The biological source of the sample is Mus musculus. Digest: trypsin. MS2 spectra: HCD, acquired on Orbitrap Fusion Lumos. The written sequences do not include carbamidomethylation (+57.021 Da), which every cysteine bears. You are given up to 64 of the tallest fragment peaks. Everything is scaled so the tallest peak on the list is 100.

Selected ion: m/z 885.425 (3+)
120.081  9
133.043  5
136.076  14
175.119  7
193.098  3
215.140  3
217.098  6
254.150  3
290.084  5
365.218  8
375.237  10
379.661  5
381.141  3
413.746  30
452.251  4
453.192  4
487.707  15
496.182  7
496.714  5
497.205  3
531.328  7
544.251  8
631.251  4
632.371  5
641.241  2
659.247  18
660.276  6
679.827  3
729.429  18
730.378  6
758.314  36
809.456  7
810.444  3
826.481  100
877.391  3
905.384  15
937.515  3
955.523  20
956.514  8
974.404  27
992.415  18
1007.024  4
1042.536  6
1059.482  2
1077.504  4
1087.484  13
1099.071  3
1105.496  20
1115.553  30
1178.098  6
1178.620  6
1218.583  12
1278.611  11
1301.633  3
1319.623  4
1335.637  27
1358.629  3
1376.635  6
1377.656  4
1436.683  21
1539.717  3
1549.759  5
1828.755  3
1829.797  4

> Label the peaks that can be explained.
ion	m/z
y1 +R	175.119
y3 +SL	375.237
y5 +GV	531.328
y6 +T	632.371
y7 +P	729.429
y7++	365.218
y8 +P	826.481
y8++	413.746
y9 +E	955.523
y10 +C	1115.553
y11 +Y	1278.611
y12 +G	1335.637
y13 +T	1436.683
y14 +L	1549.759
b5	496.182
b6 +Y	659.247
b7 +V	758.314
b7++	379.661
b8 +F	905.384
b8++	453.192
b9 +S	992.415
b9++	496.714
b10 +L	1105.496
b11 +L	1218.583
b12 +T	1319.623
b13 +G	1376.635
b14 +Y	1539.717
y8-NH3	809.456
y9-H2O	937.515
b6-H2O	641.241
b9-H2O	974.404
b9-H2O++	487.707
b10-H2O	1087.484
b10-H2O++	544.251
b12-H2O	1301.633
b13-H2O	1358.629
b13-H2O++	679.827
a6	631.251
a8	877.391
a10	1077.504
internal-LT	215.140
internal-PPTGV	452.251
immonium F	120.081
immonium C(cam)	133.043
immonium Y	136.076

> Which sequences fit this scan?
HGGEDYVFSLLTGYCEPPTGVSLR
Confidence: very high, 99%

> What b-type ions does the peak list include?
b5, b6, b7, b8, b9, b10, b11, b12, b13 and b14.